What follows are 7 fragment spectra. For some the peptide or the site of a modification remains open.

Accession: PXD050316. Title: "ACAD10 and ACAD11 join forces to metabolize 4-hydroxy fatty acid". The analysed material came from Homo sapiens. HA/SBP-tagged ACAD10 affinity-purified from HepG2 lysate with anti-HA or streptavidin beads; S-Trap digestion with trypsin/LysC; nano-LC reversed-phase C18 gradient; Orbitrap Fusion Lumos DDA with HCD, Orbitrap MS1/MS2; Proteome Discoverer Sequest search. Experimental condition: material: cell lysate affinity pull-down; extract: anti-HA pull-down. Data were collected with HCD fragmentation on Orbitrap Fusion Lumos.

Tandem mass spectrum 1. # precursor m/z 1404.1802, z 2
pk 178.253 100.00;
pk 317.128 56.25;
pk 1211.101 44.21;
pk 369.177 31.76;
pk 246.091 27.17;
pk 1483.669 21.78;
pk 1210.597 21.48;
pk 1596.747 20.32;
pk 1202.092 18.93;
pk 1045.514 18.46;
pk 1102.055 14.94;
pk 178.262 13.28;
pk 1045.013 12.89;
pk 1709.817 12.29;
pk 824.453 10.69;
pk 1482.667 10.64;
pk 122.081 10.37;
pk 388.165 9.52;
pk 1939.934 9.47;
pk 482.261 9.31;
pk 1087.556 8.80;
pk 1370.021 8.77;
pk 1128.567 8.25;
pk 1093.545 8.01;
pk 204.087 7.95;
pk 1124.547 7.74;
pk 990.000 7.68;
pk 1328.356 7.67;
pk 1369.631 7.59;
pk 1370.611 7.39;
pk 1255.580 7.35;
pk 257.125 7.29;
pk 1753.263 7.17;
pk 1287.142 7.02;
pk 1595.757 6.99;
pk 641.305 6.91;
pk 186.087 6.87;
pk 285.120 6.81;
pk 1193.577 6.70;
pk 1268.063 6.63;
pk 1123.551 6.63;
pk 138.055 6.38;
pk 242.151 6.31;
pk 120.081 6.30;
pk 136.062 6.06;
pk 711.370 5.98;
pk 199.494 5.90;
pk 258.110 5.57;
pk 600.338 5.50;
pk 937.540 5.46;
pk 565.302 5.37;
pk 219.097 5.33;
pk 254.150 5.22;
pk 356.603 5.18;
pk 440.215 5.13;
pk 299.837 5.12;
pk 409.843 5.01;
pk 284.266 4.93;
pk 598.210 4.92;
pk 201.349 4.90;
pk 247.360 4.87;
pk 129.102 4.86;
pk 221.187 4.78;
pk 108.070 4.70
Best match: MNAAPGVDLTQLLN[Deamidated]NMRSQYEQLAE (30%); MNAAPGVDLTQLLNNMRSQYEQLAE with an M+1 precursor (20%); MNAAPGVDLTQLLNN[Deamidated]MRSQYEQLAE (15%); MNAAPGVDLTQLLNNMRSQYEQ[Deamidated]LAE (15%)
Identified fragments, assuming the first:
pk 178.253 100.00 = ?;
pk 317.128 56.25 = b3;
pk 1211.101 44.21 = y21(2+) M+1;
pk 369.177 31.76 = internal-PGVD;
pk 246.091 27.17 = b2;
pk 1483.669 21.78 = y12;
pk 1210.597 21.48 = y21(2+);
pk 1596.747 20.32 = y13;
pk 1202.092 18.93 = y21-NH3(2+);
pk 1045.514 18.46 = ?;
pk 1102.055 14.94 = ?;
pk 178.262 13.28 = ?;
pk 1045.013 12.89 = ?;
pk 1709.817 12.29 = y14;
pk 824.453 10.69 = ?;
pk 1482.667 10.64 = ?;
pk 122.081 10.37 = ?;
pk 388.165 9.52 = b4;
pk 1939.934 9.47 = ?;
pk 482.261 9.31 = internal-PGVDL;
pk 1087.556 8.80 = ?;
pk 1370.021 8.77 = ?;
pk 1128.567 8.25 = ?;
pk 1093.545 8.01 = ?;
pk 204.087 7.95 = ?;
pk 1124.547 7.74 = y19-H2O(2+);
pk 990.000 7.68 = ?;
pk 1328.356 7.67 = ?;
pk 1369.631 7.59 = ?;
pk 1370.611 7.39 = ?;
pk 1255.580 7.35 = ?;
pk 257.125 7.29 = internal-NAA;
pk 1753.263 7.17 = ?;
pk 1287.142 7.02 = ?;
pk 1595.757 6.99 = ?;
pk 641.305 6.91 = b7;
pk 186.087 6.87 = ?;
pk 285.120 6.81 = ?;
pk 1193.577 6.70 = b12-H2O;
pk 1268.063 6.63 = ?;
pk 1123.551 6.63 = y9;
pk 138.055 6.38 = ?;
pk 242.151 6.31 = ?;
pk 120.081 6.30 = ?;
pk 136.062 6.06 = ?;
pk 711.370 5.98 = ?;
pk 199.494 5.90 = ?;
pk 258.110 5.57 = ?;
pk 600.338 5.50 = ?;
pk 937.540 5.46 = ?;
pk 565.302 5.37 = ?;
pk 219.097 5.33 = y2;
pk 254.150 5.22 = internal-PGV;
pk 356.603 5.18 = ?;
pk 440.215 5.13 = ?;
pk 299.837 5.12 = ?;
pk 409.843 5.01 = ?;
pk 284.266 4.93 = ?;
pk 598.210 4.92 = ?;
pk 201.349 4.90 = ?;
pk 247.360 4.87 = ?;
pk 129.102 4.86 = ?;
pk 221.187 4.78 = ?;
pk 108.070 4.70 = ?

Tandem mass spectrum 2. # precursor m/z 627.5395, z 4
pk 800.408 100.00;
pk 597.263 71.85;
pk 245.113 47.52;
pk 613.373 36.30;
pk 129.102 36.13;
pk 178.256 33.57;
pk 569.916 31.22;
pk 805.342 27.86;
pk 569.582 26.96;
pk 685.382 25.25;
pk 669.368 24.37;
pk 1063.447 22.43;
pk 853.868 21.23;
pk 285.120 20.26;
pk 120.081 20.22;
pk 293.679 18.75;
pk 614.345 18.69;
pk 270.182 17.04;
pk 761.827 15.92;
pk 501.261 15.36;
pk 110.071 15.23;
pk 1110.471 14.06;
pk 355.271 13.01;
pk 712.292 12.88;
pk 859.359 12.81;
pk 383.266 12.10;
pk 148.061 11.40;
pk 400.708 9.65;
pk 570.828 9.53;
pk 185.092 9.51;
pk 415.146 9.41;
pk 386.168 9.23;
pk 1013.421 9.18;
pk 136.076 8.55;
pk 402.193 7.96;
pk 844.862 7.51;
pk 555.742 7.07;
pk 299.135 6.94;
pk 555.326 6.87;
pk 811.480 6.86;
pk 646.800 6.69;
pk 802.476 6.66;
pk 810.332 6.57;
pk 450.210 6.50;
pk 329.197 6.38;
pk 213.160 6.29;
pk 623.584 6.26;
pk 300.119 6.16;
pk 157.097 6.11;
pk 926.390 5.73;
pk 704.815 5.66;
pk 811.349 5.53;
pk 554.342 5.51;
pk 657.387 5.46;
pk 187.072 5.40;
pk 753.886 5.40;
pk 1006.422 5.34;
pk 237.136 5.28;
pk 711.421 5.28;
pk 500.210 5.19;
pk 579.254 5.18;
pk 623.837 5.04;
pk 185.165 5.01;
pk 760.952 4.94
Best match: MNRVLADPSDDTKGFFDPNTHE with an M+1 precursor (99%)
Identified fragments:
pk 800.408 100.00 = b7;
pk 597.263 71.85 = y5;
pk 245.113 47.52 = ?;
pk 613.373 36.30 = ?;
pk 129.102 36.13 = ?;
pk 178.256 33.57 = ?;
pk 569.916 31.22 = y15(3+) M+1;
pk 805.342 27.86 = y14(2+);
pk 569.582 26.96 = y15(3+);
pk 685.382 25.25 = b6;
pk 669.368 24.37 = ?;
pk 1063.447 22.43 = y9;
pk 853.868 21.23 = y15(2+);
pk 285.120 20.26 = y2;
pk 120.081 20.22 = imm(F);
pk 293.679 18.75 = ?;
pk 614.345 18.69 = b5;
pk 270.182 17.04 = ?;
pk 761.827 15.92 = y13(2+);
pk 501.261 15.36 = b4;
pk 110.071 15.23 = imm(H);
pk 1110.471 14.06 = ?;
pk 355.271 13.01 = ?;
pk 712.292 12.88 = y6;
pk 859.359 12.81 = y7;
pk 383.266 12.10 = ?;
pk 148.061 11.40 = y1;
pk 400.708 9.65 = b7(2+);
pk 570.828 9.53 = ?;
pk 185.092 9.51 = internal-PS;
pk 415.146 9.41 = internal-DPSD;
pk 386.168 9.23 = y3;
pk 1013.421 9.18 = ?;
pk 136.076 8.55 = ?;
pk 402.193 7.96 = b3;
pk 844.862 7.51 = y15-H2O(2+);
pk 555.742 7.07 = ?;
pk 299.135 6.94 = y5(2+);
pk 555.326 6.87 = ?;
pk 811.480 6.86 = ?;
pk 646.800 6.69 = y11(2+);
pk 802.476 6.66 = ?;
pk 810.332 6.57 = ?;
pk 450.210 6.50 = internal-PNTH;
pk 329.197 6.38 = ?;
pk 213.160 6.29 = internal-VL;
pk 623.584 6.26 = ?;
pk 300.119 6.16 = internal-DPS;
pk 157.097 6.11 = internal-PS-CO;
pk 926.390 5.73 = ?;
pk 704.815 5.66 = ?;
pk 811.349 5.53 = ?;
pk 554.342 5.51 = ?;
pk 657.387 5.46 = a6;
pk 187.072 5.40 = internal-AD;
pk 753.886 5.40 = ?;
pk 1006.422 5.34 = y8;
pk 237.136 5.28 = ?;
pk 711.421 5.28 = ?;
pk 500.210 5.19 = y4;
pk 579.254 5.18 = y5-H2O;
pk 623.837 5.04 = ?;
pk 185.165 5.01 = internal-VL-CO;
pk 760.952 4.94 = ?

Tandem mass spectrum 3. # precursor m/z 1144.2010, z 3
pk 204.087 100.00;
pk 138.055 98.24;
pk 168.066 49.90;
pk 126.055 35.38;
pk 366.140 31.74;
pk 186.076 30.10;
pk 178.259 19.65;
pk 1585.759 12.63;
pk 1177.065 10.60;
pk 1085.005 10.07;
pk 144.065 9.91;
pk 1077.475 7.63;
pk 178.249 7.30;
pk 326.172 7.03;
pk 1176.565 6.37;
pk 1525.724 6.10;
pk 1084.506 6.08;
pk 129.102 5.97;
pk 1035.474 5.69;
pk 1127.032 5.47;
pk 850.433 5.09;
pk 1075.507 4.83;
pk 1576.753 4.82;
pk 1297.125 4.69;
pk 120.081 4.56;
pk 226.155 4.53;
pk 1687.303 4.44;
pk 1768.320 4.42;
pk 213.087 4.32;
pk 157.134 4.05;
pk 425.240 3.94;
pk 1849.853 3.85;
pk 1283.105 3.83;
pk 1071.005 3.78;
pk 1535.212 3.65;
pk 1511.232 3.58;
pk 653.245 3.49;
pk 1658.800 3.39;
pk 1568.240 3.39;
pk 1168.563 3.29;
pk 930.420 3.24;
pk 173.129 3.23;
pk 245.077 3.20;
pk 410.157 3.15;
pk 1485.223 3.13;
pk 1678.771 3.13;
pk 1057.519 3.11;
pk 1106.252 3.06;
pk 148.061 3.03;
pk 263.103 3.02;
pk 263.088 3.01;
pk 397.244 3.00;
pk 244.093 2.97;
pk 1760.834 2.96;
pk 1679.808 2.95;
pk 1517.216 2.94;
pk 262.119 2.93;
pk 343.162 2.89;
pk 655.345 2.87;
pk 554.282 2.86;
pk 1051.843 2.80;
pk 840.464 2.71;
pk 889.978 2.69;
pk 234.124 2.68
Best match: ALPKQSVDGKAPLATGEDDDDEVPDLVENFDE with an M+2 precursor (60%)
Identified fragments:
pk 204.087 100.00 = ?;
pk 138.055 98.24 = ?;
pk 168.066 49.90 = ?;
pk 126.055 35.38 = ?;
pk 366.140 31.74 = ?;
pk 186.076 30.10 = ?;
pk 178.259 19.65 = ?;
pk 1585.759 12.63 = ?;
pk 1177.065 10.60 = ?;
pk 1085.005 10.07 = ?;
pk 144.065 9.91 = ?;
pk 1077.475 7.63 = y9;
pk 178.249 7.30 = ?;
pk 326.172 7.03 = ?;
pk 1176.565 6.37 = ?;
pk 1525.724 6.10 = ?;
pk 1084.506 6.08 = ?;
pk 129.102 5.97 = ?;
pk 1035.474 5.69 = ?;
pk 1127.032 5.47 = b22(2+);
pk 850.433 5.09 = ?;
pk 1075.507 4.83 = ?;
pk 1576.753 4.82 = ?;
pk 1297.125 4.69 = ?;
pk 120.081 4.56 = imm(F);
pk 226.155 4.53 = ?;
pk 1687.303 4.44 = ?;
pk 1768.320 4.42 = ?;
pk 213.087 4.32 = ?;
pk 157.134 4.05 = a2;
pk 425.240 3.94 = ?;
pk 1849.853 3.85 = ?;
pk 1283.105 3.83 = ?;
pk 1071.005 3.78 = ?;
pk 1535.212 3.65 = ?;
pk 1511.232 3.58 = ?;
pk 653.245 3.49 = y5;
pk 1658.800 3.39 = ?;
pk 1568.240 3.39 = ?;
pk 1168.563 3.29 = ?;
pk 930.420 3.24 = ?;
pk 173.129 3.23 = ?;
pk 245.077 3.20 = y2-H2O;
pk 410.157 3.15 = y3;
pk 1485.223 3.13 = ?;
pk 1678.771 3.13 = ?;
pk 1057.519 3.11 = ?;
pk 1106.252 3.06 = ?;
pk 148.061 3.03 = y1;
pk 263.103 3.02 = ?;
pk 263.088 3.01 = y2;
pk 397.244 3.00 = ?;
pk 244.093 2.97 = ?;
pk 1760.834 2.96 = ?;
pk 1679.808 2.95 = ?;
pk 1517.216 2.94 = ?;
pk 262.119 2.93 = ?;
pk 343.162 2.89 = ?;
pk 655.345 2.87 = ?;
pk 554.282 2.86 = ?;
pk 1051.843 2.80 = ?;
pk 840.464 2.71 = ?;
pk 889.978 2.69 = b18(2+);
pk 234.124 2.68 = ?

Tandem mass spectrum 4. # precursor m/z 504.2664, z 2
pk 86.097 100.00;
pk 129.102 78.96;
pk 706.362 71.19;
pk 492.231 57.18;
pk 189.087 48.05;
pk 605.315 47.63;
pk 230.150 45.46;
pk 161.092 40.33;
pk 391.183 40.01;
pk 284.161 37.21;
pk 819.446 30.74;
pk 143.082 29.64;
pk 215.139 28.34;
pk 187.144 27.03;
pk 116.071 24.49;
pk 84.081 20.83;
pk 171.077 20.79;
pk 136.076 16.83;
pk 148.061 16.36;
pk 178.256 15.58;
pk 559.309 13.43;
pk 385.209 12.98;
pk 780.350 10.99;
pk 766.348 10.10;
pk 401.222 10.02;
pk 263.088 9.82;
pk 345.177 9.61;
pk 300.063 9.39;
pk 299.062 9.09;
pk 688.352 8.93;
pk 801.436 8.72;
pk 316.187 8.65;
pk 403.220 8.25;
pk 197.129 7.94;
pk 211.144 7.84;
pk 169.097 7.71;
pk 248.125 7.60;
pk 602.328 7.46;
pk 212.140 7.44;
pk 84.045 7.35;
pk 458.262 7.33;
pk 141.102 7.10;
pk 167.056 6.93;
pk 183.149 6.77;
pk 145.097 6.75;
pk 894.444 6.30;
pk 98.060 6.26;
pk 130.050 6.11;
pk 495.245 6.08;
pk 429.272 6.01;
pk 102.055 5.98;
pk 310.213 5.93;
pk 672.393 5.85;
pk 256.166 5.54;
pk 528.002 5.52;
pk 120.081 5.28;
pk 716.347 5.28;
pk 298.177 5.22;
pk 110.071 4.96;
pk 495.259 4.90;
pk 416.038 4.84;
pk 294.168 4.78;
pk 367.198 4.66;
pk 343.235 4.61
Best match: STLTLTKDE (99%)
Cleavage: one end was not made by the enzyme
Identified fragments:
pk 86.097 100.00 = imm(L/I);
pk 129.102 78.96 = ?;
pk 706.362 71.19 = y6;
pk 492.231 57.18 = y4;
pk 189.087 48.05 = b2;
pk 605.315 47.63 = y5;
pk 230.150 45.46 = internal-TK;
pk 161.092 40.33 = a2;
pk 391.183 40.01 = y3;
pk 284.161 37.21 = b3-H2O;
pk 819.446 30.74 = y7;
pk 143.082 29.64 = ?;
pk 215.139 28.34 = internal-TL;
pk 187.144 27.03 = internal-TL-CO;
pk 116.071 24.49 = ?;
pk 84.081 20.83 = imm(K-NH3);
pk 171.077 20.79 = b2-H2O;
pk 136.076 16.83 = ?;
pk 148.061 16.36 = y1;
pk 178.256 15.58 = ?;
pk 559.309 13.43 = ?;
pk 385.209 12.98 = b4-H2O;
pk 780.350 10.99 = ?;
pk 766.348 10.10 = ?;
pk 401.222 10.02 = y7-H2O(2+);
pk 263.088 9.82 = y2;
pk 345.177 9.61 = internal-TKD;
pk 300.063 9.39 = ?;
pk 299.062 9.09 = ?;
pk 688.352 8.93 = y6-H2O;
pk 801.436 8.72 = y7-H2O;
pk 316.187 8.65 = internal-TLT;
pk 403.220 8.25 = b4;
pk 197.129 7.94 = internal-TL-H2O;
pk 211.144 7.84 = ?;
pk 169.097 7.71 = ?;
pk 248.125 7.60 = ?;
pk 602.328 7.46 = ?;
pk 212.140 7.44 = internal-TK-H2O;
pk 84.045 7.35 = imm(E-H2O);
pk 458.262 7.33 = internal-LTKD;
pk 141.102 7.10 = ?;
pk 167.056 6.93 = ?;
pk 183.149 6.77 = ?;
pk 145.097 6.75 = ?;
pk 894.444 6.30 = ?;
pk 98.060 6.26 = ?;
pk 130.050 6.11 = y1-H2O;
pk 495.245 6.08 = ?;
pk 429.272 6.01 = internal-TLTL;
pk 102.055 5.98 = imm(E);
pk 310.213 5.93 = ?;
pk 672.393 5.85 = ?;
pk 256.166 5.54 = ?;
pk 528.002 5.52 = ?;
pk 120.081 5.28 = ?;
pk 716.347 5.28 = ?;
pk 298.177 5.22 = internal-TLT-H2O;
pk 110.071 4.96 = ?;
pk 495.259 4.90 = parent-H2O(2+);
pk 416.038 4.84 = ?;
pk 294.168 4.78 = ?;
pk 367.198 4.66 = ?;
pk 343.235 4.61 = internal-LTK

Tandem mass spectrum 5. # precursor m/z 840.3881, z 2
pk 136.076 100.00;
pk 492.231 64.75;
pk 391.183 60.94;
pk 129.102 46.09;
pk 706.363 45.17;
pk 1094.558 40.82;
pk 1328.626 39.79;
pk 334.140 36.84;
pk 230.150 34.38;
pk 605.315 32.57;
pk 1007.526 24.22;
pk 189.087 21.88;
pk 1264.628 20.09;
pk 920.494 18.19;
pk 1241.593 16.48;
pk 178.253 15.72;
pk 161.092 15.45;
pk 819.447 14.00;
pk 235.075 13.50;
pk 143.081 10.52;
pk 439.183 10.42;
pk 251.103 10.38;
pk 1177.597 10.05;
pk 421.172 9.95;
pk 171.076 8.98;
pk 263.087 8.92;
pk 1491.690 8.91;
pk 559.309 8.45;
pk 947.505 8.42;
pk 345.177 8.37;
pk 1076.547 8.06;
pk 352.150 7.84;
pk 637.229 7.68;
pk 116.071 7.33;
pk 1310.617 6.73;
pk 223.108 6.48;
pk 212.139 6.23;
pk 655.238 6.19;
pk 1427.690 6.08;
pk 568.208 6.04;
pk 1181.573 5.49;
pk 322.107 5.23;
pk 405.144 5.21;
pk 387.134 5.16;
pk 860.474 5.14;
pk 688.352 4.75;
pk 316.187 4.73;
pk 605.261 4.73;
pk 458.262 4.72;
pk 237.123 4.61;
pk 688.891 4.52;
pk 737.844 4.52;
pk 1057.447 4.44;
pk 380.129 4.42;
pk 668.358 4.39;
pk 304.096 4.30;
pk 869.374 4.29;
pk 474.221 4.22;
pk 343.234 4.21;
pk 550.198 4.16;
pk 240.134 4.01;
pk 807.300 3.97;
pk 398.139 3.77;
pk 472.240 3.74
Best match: STYSM[Oxidation]SSTLTLTKDE (99%)
Cleavage: one end was not made by the enzyme
Identified fragments:
pk 136.076 100.00 = imm(Y);
pk 492.231 64.75 = y4;
pk 391.183 60.94 = y3;
pk 129.102 46.09 = ?;
pk 706.363 45.17 = y6;
pk 1094.558 40.82 = y10;
pk 1328.626 39.79 = y12;
pk 334.140 36.84 = b3-H2O;
pk 230.150 34.38 = internal-TK;
pk 605.315 32.57 = y5;
pk 1007.526 24.22 = y9;
pk 189.087 21.88 = b2;
pk 1264.628 20.09 = y12-CH4SO;
pk 920.494 18.19 = y8;
pk 1241.593 16.48 = y11;
pk 178.253 15.72 = ?;
pk 161.092 15.45 = a2;
pk 819.447 14.00 = y7;
pk 235.075 13.50 = internal-SM[Oxidation];
pk 143.081 10.52 = ?;
pk 439.183 10.42 = b4;
pk 251.103 10.38 = internal-YS;
pk 1177.597 10.05 = y11-CH4SO;
pk 421.172 9.95 = b4-H2O;
pk 171.076 8.98 = b2-H2O;
pk 263.087 8.92 = y2;
pk 1491.690 8.91 = y13;
pk 559.309 8.45 = ?;
pk 947.505 8.42 = ?;
pk 345.177 8.37 = internal-TKD;
pk 1076.547 8.06 = y10-H2O;
pk 352.150 7.84 = b3;
pk 637.229 7.68 = ?;
pk 116.071 7.33 = ?;
pk 1310.617 6.73 = y12-H2O;
pk 223.108 6.48 = internal-YS-CO;
pk 212.139 6.23 = internal-TK-H2O;
pk 655.238 6.19 = b6-H2O;
pk 1427.690 6.08 = y13-CH4SO;
pk 568.208 6.04 = b5-H2O;
pk 1181.573 5.49 = ?;
pk 322.107 5.23 = internal-SM[Oxidation]S;
pk 405.144 5.21 = ?;
pk 387.134 5.16 = ?;
pk 860.474 5.14 = ?;
pk 688.352 4.75 = y6-H2O;
pk 316.187 4.73 = internal-TLT;
pk 605.261 4.73 = ?;
pk 458.262 4.72 = internal-LTKD;
pk 237.123 4.61 = ?;
pk 688.891 4.52 = ?;
pk 737.844 4.52 = ?;
pk 1057.447 4.44 = b10-H2O;
pk 380.129 4.42 = internal-YSM[Oxidation]-H2O;
pk 668.358 4.39 = ?;
pk 304.096 4.30 = internal-SM[Oxidation]S-H2O;
pk 869.374 4.29 = ?;
pk 474.221 4.22 = y4-H2O;
pk 343.234 4.21 = internal-LTK;
pk 550.198 4.16 = ?;
pk 240.134 4.01 = ?;
pk 807.300 3.97 = ?;
pk 398.139 3.77 = internal-YSM[Oxidation];
pk 472.240 3.74 = ?

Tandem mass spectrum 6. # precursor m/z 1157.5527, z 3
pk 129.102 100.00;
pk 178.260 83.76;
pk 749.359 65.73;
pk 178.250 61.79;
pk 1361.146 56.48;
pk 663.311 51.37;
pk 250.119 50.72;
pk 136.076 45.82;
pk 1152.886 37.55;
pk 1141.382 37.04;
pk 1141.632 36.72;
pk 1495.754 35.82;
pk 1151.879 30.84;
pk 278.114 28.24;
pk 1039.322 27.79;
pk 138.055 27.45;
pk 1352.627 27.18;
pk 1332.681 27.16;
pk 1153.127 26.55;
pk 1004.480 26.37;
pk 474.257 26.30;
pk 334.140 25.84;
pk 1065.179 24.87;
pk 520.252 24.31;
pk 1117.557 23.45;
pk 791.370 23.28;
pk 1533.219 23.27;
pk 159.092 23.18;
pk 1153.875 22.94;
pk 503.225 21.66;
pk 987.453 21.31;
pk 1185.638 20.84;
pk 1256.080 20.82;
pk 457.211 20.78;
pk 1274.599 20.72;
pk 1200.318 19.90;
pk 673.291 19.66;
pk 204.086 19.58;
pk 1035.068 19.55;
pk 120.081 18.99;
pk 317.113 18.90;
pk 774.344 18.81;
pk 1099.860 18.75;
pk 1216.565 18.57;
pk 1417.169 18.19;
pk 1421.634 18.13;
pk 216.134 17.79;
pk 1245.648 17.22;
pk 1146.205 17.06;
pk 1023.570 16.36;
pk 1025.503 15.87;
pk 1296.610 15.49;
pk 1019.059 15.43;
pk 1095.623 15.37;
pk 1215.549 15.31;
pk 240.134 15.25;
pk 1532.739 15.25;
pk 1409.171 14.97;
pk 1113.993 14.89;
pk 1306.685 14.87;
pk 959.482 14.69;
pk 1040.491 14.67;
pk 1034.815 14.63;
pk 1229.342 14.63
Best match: NYKNTQPIMNTN[Deamidated]GSYFVYSKLNVQKSNWE with an M+2 precursor (75%); NYKNTQPIMN[Deamidated]TNGSYFVYSKLNVQKSNWE with an M+2 precursor (15%)
Identified fragments, assuming the first:
pk 129.102 100.00 = ?;
pk 178.260 83.76 = ?;
pk 749.359 65.73 = b6;
pk 178.250 61.79 = ?;
pk 1361.146 56.48 = ?;
pk 663.311 51.37 = y5;
pk 250.119 50.72 = a2;
pk 136.076 45.82 = imm(Y);
pk 1152.886 37.55 = ?;
pk 1141.382 37.04 = ?;
pk 1141.632 36.72 = ?;
pk 1495.754 35.82 = y12;
pk 1151.879 30.84 = ?;
pk 278.114 28.24 = b2;
pk 1039.322 27.79 = ?;
pk 138.055 27.45 = ?;
pk 1352.627 27.18 = ?;
pk 1332.681 27.16 = y11;
pk 1153.127 26.55 = ?;
pk 1004.480 26.37 = y8;
pk 474.257 26.30 = ?;
pk 334.140 25.84 = y2;
pk 1065.179 24.87 = ?;
pk 520.252 24.31 = b4;
pk 1117.557 23.45 = y9;
pk 791.370 23.28 = y6;
pk 1533.219 23.27 = ?;
pk 159.092 23.18 = imm(W);
pk 1153.875 22.94 = ?;
pk 503.225 21.66 = b4-NH3;
pk 987.453 21.31 = b17(2+);
pk 1185.638 20.84 = ?;
pk 1256.080 20.82 = ?;
pk 457.211 20.78 = ?;
pk 1274.599 20.72 = ?;
pk 1200.318 19.90 = ?;
pk 673.291 19.66 = ?;
pk 204.086 19.58 = ?;
pk 1035.068 19.55 = ?;
pk 120.081 18.99 = imm(F);
pk 317.113 18.90 = ?;
pk 774.344 18.81 = y6-NH3;
pk 1099.860 18.75 = ?;
pk 1216.565 18.57 = ?;
pk 1417.169 18.19 = ?;
pk 1421.634 18.13 = ?;
pk 216.134 17.79 = ?;
pk 1245.648 17.22 = y10;
pk 1146.205 17.06 = ?;
pk 1023.570 16.36 = ?;
pk 1025.503 15.87 = ?;
pk 1296.610 15.49 = ?;
pk 1019.059 15.43 = ?;
pk 1095.623 15.37 = ?;
pk 1215.549 15.31 = ?;
pk 240.134 15.25 = ?;
pk 1532.739 15.25 = ?;
pk 1409.171 14.97 = ?;
pk 1113.993 14.89 = ?;
pk 1306.685 14.87 = ?;
pk 959.482 14.69 = ?;
pk 1040.491 14.67 = ?;
pk 1034.815 14.63 = ?;
pk 1229.342 14.63 = ?

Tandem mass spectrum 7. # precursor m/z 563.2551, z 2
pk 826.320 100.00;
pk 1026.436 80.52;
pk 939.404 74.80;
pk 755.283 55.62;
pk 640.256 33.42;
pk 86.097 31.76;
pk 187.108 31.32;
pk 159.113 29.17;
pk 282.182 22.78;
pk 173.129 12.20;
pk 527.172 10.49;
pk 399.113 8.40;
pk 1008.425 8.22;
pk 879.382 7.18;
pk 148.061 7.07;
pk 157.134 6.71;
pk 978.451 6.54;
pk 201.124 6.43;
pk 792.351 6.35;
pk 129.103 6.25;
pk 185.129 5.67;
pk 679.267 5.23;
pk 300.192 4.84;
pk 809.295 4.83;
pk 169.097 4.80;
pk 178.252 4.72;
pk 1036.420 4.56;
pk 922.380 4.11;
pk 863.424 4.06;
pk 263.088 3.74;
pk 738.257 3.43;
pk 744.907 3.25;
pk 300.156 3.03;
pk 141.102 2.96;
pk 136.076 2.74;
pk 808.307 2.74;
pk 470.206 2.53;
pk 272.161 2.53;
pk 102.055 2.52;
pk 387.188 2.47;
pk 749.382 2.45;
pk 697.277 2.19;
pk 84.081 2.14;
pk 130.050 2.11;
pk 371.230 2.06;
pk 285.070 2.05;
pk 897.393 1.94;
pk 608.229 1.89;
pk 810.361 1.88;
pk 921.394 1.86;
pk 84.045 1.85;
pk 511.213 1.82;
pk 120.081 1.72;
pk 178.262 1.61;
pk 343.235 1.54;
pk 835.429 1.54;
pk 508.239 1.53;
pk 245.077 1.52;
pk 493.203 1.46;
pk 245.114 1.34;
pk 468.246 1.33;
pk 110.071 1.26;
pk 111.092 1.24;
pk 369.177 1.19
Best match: VSLADLQNDE + a sodium ion in place of a proton (+21.982 Da) (site open) (90%)
Protein match: Small ribosomal subunit protein eS1 (RPS3A, P61247)
Species: Homo sapiens
Identified fragments:
pk 826.320 100.00 = y7;
pk 1026.436 80.52 = y9;
pk 939.404 74.80 = y8;
pk 755.283 55.62 = y6;
pk 640.256 33.42 = ?;
pk 86.097 31.76 = imm(L/I);
pk 187.108 31.32 = b2;
pk 159.113 29.17 = a2;
pk 282.182 22.78 = b3-H2O;
pk 173.129 12.20 = internal-SL-CO;
pk 527.172 10.49 = ?;
pk 399.113 8.40 = ?;
pk 1008.425 8.22 = y9-H2O;
pk 879.382 7.18 = ?;
pk 148.061 7.07 = y1;
pk 157.134 6.71 = internal-LA-CO;
pk 978.451 6.54 = b9;
pk 201.124 6.43 = internal-SL;
pk 792.351 6.35 = ?;
pk 129.103 6.25 = ?;
pk 185.129 5.67 = internal-LA;
pk 679.267 5.23 = ?;
pk 300.192 4.84 = b3;
pk 809.295 4.83 = y7-NH3;
pk 169.097 4.80 = b2-H2O;
pk 178.252 4.72 = ?;
pk 1036.420 4.56 = ?;
pk 922.380 4.11 = y8-NH3;
pk 863.424 4.06 = b8;
pk 263.088 3.74 = y2;
pk 738.257 3.43 = y6-NH3;
pk 744.907 3.25 = ?;
pk 300.156 3.03 = ?;
pk 141.102 2.96 = ?;
pk 136.076 2.74 = ?;
pk 808.307 2.74 = y7-H2O;
pk 470.206 2.53 = ?;
pk 272.161 2.53 = internal-SLA;
pk 102.055 2.52 = imm(E);
pk 387.188 2.47 = ?;
pk 749.382 2.45 = b7;
pk 697.277 2.19 = ?;
pk 84.081 2.14 = ?;
pk 130.050 2.11 = y1-H2O;
pk 371.230 2.06 = b4;
pk 285.070 2.05 = ?;
pk 897.393 1.94 = ?;
pk 608.229 1.89 = ?;
pk 810.361 1.88 = ?;
pk 921.394 1.86 = y8-H2O;
pk 84.045 1.85 = imm(E-H2O);
pk 511.213 1.82 = ?;
pk 120.081 1.72 = ?;
pk 178.262 1.61 = ?;
pk 343.235 1.54 = a4;
pk 835.429 1.54 = a8;
pk 508.239 1.53 = b5;
pk 245.077 1.52 = y2-H2O;
pk 493.203 1.46 = internal-D[Cation:Na]LQN;
pk 245.114 1.34 = ?;
pk 468.246 1.33 = ?;
pk 110.071 1.26 = ?;
pk 111.092 1.24 = ?;
pk 369.177 1.19 = ?